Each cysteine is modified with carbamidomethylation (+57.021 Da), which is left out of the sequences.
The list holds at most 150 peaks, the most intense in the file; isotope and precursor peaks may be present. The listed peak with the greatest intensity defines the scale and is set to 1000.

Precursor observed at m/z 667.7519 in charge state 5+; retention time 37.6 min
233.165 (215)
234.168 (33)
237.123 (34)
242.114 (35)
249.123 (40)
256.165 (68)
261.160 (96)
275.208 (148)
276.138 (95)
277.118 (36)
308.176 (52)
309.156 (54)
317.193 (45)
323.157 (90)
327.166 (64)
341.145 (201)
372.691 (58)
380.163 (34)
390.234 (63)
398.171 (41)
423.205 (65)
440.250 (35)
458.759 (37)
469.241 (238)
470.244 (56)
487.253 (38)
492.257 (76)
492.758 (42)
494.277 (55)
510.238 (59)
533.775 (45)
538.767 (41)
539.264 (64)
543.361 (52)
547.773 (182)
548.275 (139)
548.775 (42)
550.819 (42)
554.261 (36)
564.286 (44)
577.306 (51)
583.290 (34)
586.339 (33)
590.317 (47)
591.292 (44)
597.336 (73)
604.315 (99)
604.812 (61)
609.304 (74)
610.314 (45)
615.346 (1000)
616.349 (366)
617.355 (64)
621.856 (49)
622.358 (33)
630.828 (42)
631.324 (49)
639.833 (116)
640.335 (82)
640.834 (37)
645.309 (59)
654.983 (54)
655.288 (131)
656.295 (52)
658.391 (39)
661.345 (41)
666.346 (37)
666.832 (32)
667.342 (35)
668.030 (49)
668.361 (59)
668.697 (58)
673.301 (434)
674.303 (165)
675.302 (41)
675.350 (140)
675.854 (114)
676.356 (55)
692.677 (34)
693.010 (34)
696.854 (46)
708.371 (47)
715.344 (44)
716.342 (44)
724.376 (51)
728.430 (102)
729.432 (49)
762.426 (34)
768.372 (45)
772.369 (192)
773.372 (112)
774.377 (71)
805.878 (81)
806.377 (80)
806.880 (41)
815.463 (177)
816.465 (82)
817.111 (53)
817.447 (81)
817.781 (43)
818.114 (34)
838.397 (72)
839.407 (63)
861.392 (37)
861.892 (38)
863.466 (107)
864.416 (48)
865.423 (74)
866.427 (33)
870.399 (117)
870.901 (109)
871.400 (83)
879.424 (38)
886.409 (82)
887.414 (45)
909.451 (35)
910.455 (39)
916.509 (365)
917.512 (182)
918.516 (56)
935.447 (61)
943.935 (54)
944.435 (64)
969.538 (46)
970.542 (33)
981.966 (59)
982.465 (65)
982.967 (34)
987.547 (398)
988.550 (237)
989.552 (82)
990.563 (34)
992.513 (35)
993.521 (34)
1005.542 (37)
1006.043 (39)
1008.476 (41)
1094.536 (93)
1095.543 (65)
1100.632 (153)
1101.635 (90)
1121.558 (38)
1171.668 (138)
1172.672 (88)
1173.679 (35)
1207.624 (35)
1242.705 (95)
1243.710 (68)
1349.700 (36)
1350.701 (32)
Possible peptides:
- M(ox)KFSYVNPTQIHFGQGQIAAIATSIPQDKK, confident
Error: +1.5 ppm
Intensity explained: 61%
Protein: Iron-containing alcohol dehydrogenase (VSAL_I1094, B6EJ51)
Taxon: Aliivibrio salmonicida
Residues the ladder does not order: M1-K2, P8-I11, H12-I18, P26-Q27
What each peak is: 275.21 [y2 +KK]; 390.23 [y3 +D]; 615.35 [y5 +PQ]; 308.18 [y5++]; 728.43 [y6 +I]; 815.46 [y7 +S]; 916.51 [y8 +T]; 458.76 [y8++]; 987.55 [y9 +A]; 494.28 [y9++]; 1100.63 [y10 +I]; 550.82 [y10++]; 1171.67 [y11 +A]; 586.34 [y11++]; 1242.71 [y12 +A]; 621.86 [y12++]; 1005.54 [y19++]; 817.11 [y23+++]; 276.14 [b2 +M(ox)K]; 423.21 [b3 +F]; 510.24 [b4 +S]; 673.30 [b5 +Y]; 772.37 [b6 +V]; 886.41 [b7 +N]; 597.34 [y5-H2O]; 969.54 [y9-H2O]; 762.43 [y15-NH3++]; 609.30 [b5-CH4SO]; 655.29 [b5-H2O]; 708.37 [b6-CH4SO]; 981.97 [b17-NH3++]; 645.31 [a5]; 256.17 [IAA internal]; 309.16 [PTQ-H2O internal]; 327.17 [PTQ internal]; 341.15 [PQD internal]; 380.16 [FSY-H2O internal]; 398.17 [FSY internal]; 440.25 [PTQI internal]; 469.24 [PQDK internal]; 577.31 [PTQIH internal]; 724.38 [PTQIHF internal]; 470.24 [PQDK internal isotope]; 616.35 [y5 isotope]; 617.36 [y5 2nd isotope]; 622.36 [y12++ isotope]; 656.30 [b5-H2O isotope]; 674.30 [b5 isotope]; 675.30 [b5 2nd isotope]; 729.43 [y6 isotope]; 773.37 [b6 isotope]; 774.38 [b6 2nd isotope]; 816.47 [y7 isotope]; 817.45 [y23+++ isotope]; 817.78 [y23+++ 2nd isotope]; 818.11 [y23+++ 3rd isotope]; 887.41 [b7 isotope]; 917.51 [y8 isotope]; 918.52 [y8 2nd isotope]; 970.54 [y9-H2O isotope]; 982.47 [b17-NH3++ isotope]; 982.97 [b17-NH3++ 2nd isotope]; 988.55 [y9 isotope]; 989.55 [y9 2nd isotope]; 990.56 [y9 3rd isotope]; 1006.04 [y19++ isotope]; 1101.64 [y10 isotope]; 1172.67 [y11 isotope]; 1173.68 [y11 2nd isotope]; 1243.71 [y12 isotope]

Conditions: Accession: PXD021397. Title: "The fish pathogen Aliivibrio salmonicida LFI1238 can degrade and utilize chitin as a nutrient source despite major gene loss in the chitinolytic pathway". The sample comes from Aliivibrio salmonicida LFI1238. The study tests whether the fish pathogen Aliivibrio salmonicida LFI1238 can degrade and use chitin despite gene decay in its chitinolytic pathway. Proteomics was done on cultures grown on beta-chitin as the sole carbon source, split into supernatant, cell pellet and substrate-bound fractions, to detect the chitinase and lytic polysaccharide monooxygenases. The sample: strain: LFI1238; medium: minimal medium with 1% beta-chitin as sole carbon source; time: mid-exponential phase. Protease used: trypsin. Instrument: Q Exactive, HCD.